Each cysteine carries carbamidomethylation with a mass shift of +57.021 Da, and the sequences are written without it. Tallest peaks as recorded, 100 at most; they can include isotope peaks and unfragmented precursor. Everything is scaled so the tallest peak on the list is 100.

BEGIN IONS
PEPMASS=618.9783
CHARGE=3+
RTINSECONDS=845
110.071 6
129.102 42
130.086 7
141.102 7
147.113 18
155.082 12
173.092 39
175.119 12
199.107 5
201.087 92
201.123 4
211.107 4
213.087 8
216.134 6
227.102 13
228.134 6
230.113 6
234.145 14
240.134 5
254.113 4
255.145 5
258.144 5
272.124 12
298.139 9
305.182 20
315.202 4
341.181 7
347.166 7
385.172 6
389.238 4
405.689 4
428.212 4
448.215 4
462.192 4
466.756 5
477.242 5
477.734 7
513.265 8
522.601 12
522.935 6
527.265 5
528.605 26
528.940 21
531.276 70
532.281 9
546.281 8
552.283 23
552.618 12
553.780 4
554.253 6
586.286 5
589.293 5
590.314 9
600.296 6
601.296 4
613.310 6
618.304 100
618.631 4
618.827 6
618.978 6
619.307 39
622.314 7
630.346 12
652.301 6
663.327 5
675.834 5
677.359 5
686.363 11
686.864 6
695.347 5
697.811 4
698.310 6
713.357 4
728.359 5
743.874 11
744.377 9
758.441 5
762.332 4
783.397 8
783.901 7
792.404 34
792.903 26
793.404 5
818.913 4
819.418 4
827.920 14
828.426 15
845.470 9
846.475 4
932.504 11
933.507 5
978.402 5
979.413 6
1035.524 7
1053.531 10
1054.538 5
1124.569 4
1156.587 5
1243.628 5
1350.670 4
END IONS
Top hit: AEAPDKSSHSSKVPEASK, 0.99
Modifications: none
Theoretical neutral mass: 1853.9119 Da
Share of listed intensity explained: 64%
Protein match: Microtubule-associated protein 1A (MAP1A, P78559)
Organism: Homo sapiens
Neutral mass: 1853.913 Da
Stretches of unproven order: A1-E2, S8-H9, P14-E15
Peaks accounted for: 201.087 (b2), 531.276 (y5), 129.102 (y1-H2O), 173.092 (a2), 792.404 (y15(2+)), 528.605 (y15(3+)), 792.903 (y15(2+)+i), 552.283 (y16(3+)), 528.940 (y15(3+)+i), 305.182 (y3), 147.113 (y1), 828.426 (y16(2+)+i), 827.920 (y16(2+)), 234.145 (y2), 227.102 (int. PE), 272.124 (b3), 552.618 (y16(3+)+i), 630.346 (y6), 686.363 (y13(2+)), 743.874 (y14(2+)), 932.504 (y9), 532.281 (y5+i), 298.139 (b6-NH3(2+)), 845.470 (y8), 744.377 (y14(2+)+i), 513.265 (y5-H2O), 783.397 (y15-H2O(2+)), 213.087 (int. PD), 341.181 (int. PDK), 783.901 (y15-H2O(2+)+i), 130.086 (y1-NH3), 622.314 (y12(2+)), 110.071 (immonium H), 216.134 (y2-H2O), 686.864 (y13(2+)+i), 652.301 (int. PDKSSH), 385.172 (b8-NH3(2+)), 618.978 (precursor(3+)), 466.756 (y9(2+)), 677.359 (y13-H2O(2+)), 1156.587 (y11), 1243.628 (y12), 933.507 (y9+i), 758.441 (y7), 199.107 (int. PE-CO), 793.404 (y15(2+)+2i), 818.913 (y16-H2O(2+)), 254.113 (b3-H2O), 428.212 (int. PDKS), 846.475 (y8+i), 315.202 (int. SKV), 819.418 (y16-H2O(2+)+i)

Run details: This one is from Homo sapiens. The sample: clinical group: histologically normal; time: adult; material: frontal cortex; extract: basic reversed-phase peptide fractionation; method: basic reversed-phase fractionation, LTQ Orbitrap Elite; fraction: 03. Digestion was done with trypsin. Precursor fragmentation: HCD.